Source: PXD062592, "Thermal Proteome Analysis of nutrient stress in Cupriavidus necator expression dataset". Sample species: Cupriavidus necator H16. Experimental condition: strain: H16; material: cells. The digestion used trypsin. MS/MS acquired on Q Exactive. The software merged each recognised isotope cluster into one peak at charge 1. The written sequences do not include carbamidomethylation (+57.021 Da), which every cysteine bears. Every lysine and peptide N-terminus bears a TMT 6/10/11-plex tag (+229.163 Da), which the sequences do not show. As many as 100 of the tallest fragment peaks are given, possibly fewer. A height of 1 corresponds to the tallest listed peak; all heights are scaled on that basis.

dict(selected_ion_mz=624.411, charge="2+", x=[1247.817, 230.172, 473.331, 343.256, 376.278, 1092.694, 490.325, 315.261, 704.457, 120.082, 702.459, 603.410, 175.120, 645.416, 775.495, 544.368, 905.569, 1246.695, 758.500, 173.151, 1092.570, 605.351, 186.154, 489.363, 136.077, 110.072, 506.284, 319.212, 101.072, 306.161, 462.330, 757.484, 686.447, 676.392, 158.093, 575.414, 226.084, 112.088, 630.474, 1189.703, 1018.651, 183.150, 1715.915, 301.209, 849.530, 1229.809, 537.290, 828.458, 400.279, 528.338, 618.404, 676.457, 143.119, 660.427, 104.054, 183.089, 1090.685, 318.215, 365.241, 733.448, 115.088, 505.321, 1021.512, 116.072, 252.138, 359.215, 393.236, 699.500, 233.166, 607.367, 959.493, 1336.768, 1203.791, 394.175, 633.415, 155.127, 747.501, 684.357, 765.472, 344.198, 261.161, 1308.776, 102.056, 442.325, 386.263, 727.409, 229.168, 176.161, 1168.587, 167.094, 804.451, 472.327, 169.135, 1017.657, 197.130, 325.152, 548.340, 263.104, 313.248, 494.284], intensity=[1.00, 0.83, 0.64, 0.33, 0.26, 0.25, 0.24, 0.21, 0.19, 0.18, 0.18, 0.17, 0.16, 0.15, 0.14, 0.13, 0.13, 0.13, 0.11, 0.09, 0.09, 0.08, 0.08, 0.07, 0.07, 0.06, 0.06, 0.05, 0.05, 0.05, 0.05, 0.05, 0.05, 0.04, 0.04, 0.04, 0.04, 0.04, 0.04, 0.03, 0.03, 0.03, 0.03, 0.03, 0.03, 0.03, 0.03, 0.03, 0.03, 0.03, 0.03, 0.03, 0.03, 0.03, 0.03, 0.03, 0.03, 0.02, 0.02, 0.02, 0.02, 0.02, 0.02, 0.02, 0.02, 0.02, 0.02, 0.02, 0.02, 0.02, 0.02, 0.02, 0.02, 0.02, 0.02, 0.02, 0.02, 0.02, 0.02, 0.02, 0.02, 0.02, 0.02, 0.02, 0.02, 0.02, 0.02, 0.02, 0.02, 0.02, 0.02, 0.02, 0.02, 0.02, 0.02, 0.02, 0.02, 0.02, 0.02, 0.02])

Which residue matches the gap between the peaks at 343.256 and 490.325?
Gap: 147.069 | Match: phenylalanine (F) | Residue mass: 147.068

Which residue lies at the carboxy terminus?
Residue: lysine (K).

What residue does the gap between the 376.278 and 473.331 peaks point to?
A difference of 97.053 is observed; it matches proline (P), residue mass 97.053.

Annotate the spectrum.
1247.817 is p, 230.172 is tag ion, 473.331 is y2, 343.256 is b1, 376.278 is y1, 490.325 is b2, 315.261 is a1, 704.457 is b4, 120.082 is imm. F, 603.410 is b3, 645.416 is y4, 775.495 is b5, 544.368 is y3, 905.569 is y6, 758.500 is y5, 462.330 is a2, 757.484 is b5-H2O, 686.447 is b4-H2O, 575.414 is a3, 747.501 is a5

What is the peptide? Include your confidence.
{"LFLTAPK": "99%"}

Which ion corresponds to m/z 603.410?
The peak at m/z 603.410 is assigned to b3, which represents the first 3 residues (LFL), charge 1+.

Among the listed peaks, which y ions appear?
y1, y2, y3, y4, y5 and y6.

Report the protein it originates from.
Conserved hypothetical membrane protein (H16_B2071, Q0JZH1), residues 1302 to 1308.